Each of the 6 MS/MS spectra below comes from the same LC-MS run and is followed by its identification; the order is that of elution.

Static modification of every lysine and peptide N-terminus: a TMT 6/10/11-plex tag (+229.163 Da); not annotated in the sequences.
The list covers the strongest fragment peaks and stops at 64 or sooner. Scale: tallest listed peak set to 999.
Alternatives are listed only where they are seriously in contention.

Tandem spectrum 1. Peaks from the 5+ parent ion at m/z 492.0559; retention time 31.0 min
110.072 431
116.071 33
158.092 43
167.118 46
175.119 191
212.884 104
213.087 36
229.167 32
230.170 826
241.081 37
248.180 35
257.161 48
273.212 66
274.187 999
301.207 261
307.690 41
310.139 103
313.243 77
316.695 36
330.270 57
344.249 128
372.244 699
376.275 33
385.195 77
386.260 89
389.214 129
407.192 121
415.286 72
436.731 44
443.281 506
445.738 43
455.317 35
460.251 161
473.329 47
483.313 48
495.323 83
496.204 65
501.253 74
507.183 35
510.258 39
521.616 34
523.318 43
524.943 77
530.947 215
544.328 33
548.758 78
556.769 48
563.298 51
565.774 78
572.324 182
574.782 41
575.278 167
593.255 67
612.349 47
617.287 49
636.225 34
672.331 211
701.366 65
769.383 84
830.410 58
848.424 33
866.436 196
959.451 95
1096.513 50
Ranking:
1. AAAEEEEHHKPPPDADVR, confident
PTMs: only the fixed ones
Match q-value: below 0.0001
Protein's organism: Equus caballus
Annotation: y1 (175.119); y2 (274.187); y3 (389.214); y4 (460.251); y5 (575.278); y6 (672.331); y7 (769.383); y7²⁺ (385.195); y8 (866.436); y9²⁺ (612.349); b1 (301.207); b2 (372.244); b3 (443.281); b4 (572.324); b5 (701.366); b6 (830.410); b7 (959.451); b8 (1096.513); b8²⁺ (548.758); b9²⁺ (617.287); b10³⁺ (530.947); b11³⁺ (563.298); y1-NH3 (158.092); y2-NH3 (257.161); y8-H2O (848.424); a1 (273.212); a2 (344.249); a3 (415.286); a4 (544.328); internal PD (213.087); internal PPD (310.139); internal PPPD (407.192); internal KP (455.317); internal HK (495.323); internal PPDAD (496.204); internal PPPDAD (593.255); imm H (110.072); cleaved tag (230.170)

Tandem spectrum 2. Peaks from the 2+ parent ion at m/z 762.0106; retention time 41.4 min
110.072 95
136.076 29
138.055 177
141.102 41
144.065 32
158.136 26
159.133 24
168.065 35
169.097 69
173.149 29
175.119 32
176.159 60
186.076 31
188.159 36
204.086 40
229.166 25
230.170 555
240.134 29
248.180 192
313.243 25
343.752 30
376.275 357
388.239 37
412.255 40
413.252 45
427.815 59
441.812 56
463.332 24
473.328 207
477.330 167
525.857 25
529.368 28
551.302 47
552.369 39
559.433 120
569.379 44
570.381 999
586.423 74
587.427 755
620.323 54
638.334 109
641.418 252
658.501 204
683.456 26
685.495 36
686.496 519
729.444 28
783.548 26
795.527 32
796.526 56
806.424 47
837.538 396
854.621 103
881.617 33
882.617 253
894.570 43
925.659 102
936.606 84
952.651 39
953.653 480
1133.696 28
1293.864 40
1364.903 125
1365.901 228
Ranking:
1. KVPVAPPK, confident
PTMs: only the fixed ones
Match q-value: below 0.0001
Protein's organism: Equus caballus
Annotation: y1 (376.275); y2 (473.328); y3 (570.381); y4 (641.418); y6 (837.538); y7 (936.606); b1 (587.427); b2 (686.496); b3 (783.548); b4 (882.617); b4²⁺ (441.812); b5 (953.653); b5²⁺ (477.330); b6²⁺ (525.857); y3-H2O (552.369); a1 (559.433); a2 (658.501); a4 (854.621); a5 (925.659); internal AP-CO (141.102); internal AP (169.097); cleaved tag (230.170)

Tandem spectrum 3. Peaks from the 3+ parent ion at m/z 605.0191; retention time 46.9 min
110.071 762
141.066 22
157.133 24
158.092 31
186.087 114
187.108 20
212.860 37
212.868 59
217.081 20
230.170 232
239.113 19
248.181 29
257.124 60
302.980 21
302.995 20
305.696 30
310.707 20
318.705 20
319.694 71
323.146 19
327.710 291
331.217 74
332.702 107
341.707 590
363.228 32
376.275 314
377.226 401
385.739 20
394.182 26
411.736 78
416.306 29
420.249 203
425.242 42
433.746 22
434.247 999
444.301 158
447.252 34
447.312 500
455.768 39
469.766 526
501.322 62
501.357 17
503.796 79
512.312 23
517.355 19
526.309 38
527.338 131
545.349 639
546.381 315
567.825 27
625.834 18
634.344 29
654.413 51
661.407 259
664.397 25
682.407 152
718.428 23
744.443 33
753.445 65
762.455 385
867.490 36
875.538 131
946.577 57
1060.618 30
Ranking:
1. TITHANALTDVAK, confident
PTMs: only the fixed ones
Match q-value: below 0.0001
Protein's organism: Equus caballus
Annotation: y1 (376.275); y2 (447.312); y3 (546.381); y4 (661.407); y5 (762.455); y6 (875.538); y7 (946.577); y8 (1060.618); b1 (331.217); b2 (444.301); b3 (545.349); b4 (682.407); b4²⁺ (341.707); b5 (753.445); b5²⁺ (377.226); b6 (867.490); b6²⁺ (434.247); b7²⁺ (469.766); b8²⁺ (526.309); b10²⁺ (634.344); y5-H2O (744.443); b3-H2O (527.338); b4-H2O (664.397); b4-H2O²⁺ (332.702); b6-H2O²⁺ (425.242); b9-H2O²⁺ (567.825); b10-NH3²⁺ (625.834); a2 (416.306); a3 (517.355); a4 (654.413); internal AN-CO (158.092); internal AN (186.087); internal TD (217.081); internal TH (239.113); internal ANA (257.124); internal HAN (323.146); internal HANA (394.182); imm H (110.071); cleaved tag (230.170)

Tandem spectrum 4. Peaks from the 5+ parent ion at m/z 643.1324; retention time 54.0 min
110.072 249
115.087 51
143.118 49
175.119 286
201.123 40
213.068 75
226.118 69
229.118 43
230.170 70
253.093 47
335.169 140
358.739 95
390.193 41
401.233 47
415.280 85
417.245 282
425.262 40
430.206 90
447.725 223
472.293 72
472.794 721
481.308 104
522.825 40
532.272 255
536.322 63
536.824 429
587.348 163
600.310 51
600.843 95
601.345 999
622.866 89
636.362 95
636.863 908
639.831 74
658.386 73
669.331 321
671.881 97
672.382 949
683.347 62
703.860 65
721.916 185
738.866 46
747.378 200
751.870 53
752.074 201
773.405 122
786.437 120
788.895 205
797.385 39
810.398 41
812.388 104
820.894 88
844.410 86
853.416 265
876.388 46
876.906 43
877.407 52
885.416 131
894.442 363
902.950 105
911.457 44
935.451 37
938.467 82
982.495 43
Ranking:
1. KEIDQEAAVEM[Oxidation]SQLRDPQHDLER, confident
PTMs: oxidation on M11
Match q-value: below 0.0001
Annotation: y1 (175.119); y3 (417.245); y4 (532.272); y5 (669.331); y5²⁺ (335.169); y6 (797.385); y7 (894.442); y7²⁺ (447.725); y10²⁺ (639.831); y11²⁺ (703.860); y12²⁺ (747.378); y13²⁺ (820.894); y14²⁺ (885.416); b2²⁺ (358.739); b3²⁺ (415.280); b4²⁺ (472.794); b5²⁺ (536.824); b6²⁺ (601.345); b7²⁺ (636.863); b8²⁺ (672.382); b9²⁺ (721.916); b10²⁺ (786.437); b16³⁺ (773.405); y6-H2O²⁺ (390.193); y12-NH3²⁺ (738.866); y13-CH4SO²⁺ (788.895); y13-NH3²⁺ (812.388); y14-CH4SO²⁺ (853.416); y14-NH3²⁺ (876.906); internal ID-CO (201.123); internal PQ (226.118); internal ID (229.118); internal HD (253.093); imm H (110.072); cleaved tag (230.170); y14-NH3²⁺ 13C (877.407)

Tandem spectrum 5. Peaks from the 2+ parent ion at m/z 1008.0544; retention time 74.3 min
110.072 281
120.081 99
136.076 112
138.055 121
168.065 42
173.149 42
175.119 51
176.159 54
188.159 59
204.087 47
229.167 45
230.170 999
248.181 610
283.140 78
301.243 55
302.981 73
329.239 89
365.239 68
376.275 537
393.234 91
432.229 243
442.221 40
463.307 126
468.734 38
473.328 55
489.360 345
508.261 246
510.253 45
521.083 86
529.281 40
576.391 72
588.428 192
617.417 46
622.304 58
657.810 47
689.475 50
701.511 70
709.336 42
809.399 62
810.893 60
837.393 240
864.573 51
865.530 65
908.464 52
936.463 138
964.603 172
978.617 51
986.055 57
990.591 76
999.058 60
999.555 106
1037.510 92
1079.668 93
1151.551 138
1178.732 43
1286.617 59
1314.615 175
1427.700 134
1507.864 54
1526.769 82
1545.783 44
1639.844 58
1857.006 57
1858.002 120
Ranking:
1. YDGGSQVTNYIVLK, confident
PTMs: only the fixed ones
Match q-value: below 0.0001
Protein's organism: Equus caballus
Annotation: y1 (376.275); y2 (489.360); y3 (588.428); y4 (701.511); y5 (864.573); y6 (978.617); y7 (1079.668); y8 (1178.732); y12 (1507.864); b1 (393.234); b2 (508.261); b4 (622.304); b5 (709.336); b6 (837.393); b7 (936.463); b8 (1037.510); b9 (1151.551); b10 (1314.615); b11 (1427.700); b12 (1526.769); b13 (1639.844); a1 (365.239); a6 (809.399); a7 (908.464); a10 (1286.617); p-H2O²⁺ (999.058); p-NH3²⁺ (999.555); imm Y (136.076); cleaved tag (230.170)

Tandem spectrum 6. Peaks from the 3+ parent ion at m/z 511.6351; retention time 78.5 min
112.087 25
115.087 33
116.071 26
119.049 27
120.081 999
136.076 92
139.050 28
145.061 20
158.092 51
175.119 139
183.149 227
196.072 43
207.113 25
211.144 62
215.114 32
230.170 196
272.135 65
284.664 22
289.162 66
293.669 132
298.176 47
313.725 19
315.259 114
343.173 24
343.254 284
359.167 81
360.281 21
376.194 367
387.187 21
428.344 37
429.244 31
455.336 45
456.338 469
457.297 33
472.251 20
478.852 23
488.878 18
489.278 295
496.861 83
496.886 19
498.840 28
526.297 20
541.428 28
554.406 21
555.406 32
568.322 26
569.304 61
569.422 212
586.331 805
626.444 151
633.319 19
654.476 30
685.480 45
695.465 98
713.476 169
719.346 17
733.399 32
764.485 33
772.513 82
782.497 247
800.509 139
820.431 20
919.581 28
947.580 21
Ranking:
1. ILIGSSFPLSGGR, confident
PTMs: only the fixed ones
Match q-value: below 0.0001
Protein's organism: Equus caballus
Annotation: y1 (175.119); y3 (289.162); y4 (376.194); y5 (489.278); y6 (586.331); y6²⁺ (293.669); y7 (733.399); y8 (820.431); b1 (343.254); b2 (456.338); b3 (569.422); b4 (626.444); b5 (713.476); b6 (800.509); b7 (947.580); y1-NH3 (158.092); y2-NH3 (215.114); y3-NH3 (272.135); y4-NH3 (359.167); y5-NH3 (472.251); y6-H2O (568.322); y6-NH3 (569.304); y6-H2O²⁺ (284.664); b5-H2O (695.465); b6-H2O (782.497); a1 (315.259); a2 (428.344); a3 (541.428); a5 (685.480); a6 (772.513); a7 (919.581); internal GS (145.061); internal PL-CO (183.149); internal PL (211.144); internal PLS (298.176); imm R-NH3 (112.087); imm F (120.081); cleaved tag (230.170)

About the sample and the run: Organism of origin: Equus caballus. The sample: strain: Warmblood; material: gluteus medius muscle; mixed groups: myofibrillar myopathy and control horses in one TMT10 set; extract: RIPA buffer protein extract, tryptic peptides. Digested with trypsin. Recorded on Q Exactive HF.